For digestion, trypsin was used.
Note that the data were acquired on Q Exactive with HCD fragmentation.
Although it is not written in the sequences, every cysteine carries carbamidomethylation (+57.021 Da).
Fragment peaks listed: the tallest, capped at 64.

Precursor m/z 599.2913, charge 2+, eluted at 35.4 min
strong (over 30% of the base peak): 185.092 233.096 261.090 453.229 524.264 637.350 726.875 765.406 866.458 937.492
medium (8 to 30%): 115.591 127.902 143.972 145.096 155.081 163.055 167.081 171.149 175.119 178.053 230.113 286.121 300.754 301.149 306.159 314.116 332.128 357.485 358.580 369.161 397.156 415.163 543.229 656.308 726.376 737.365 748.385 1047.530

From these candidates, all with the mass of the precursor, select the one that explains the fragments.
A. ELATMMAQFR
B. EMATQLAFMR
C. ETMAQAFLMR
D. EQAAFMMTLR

B; EMATQLAFMR.

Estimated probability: 0.99
Ions assigned: {"175.12": "y1", "306.16": "y2", "453.23": "y3", "524.26": "y4", "637.35": "y5", "765.41": "y6", "866.46": "y7", "937.49": "y8", "261.09": "b2", "332.13": "b3", "748.39": "y6-NH3", "314.12": "b3-H2O", "415.16": "b4-H2O", "656.31": "b6-H2O", "233.10": "a2", "230.11": "internal TQ", "301.15": "internal ATQ"}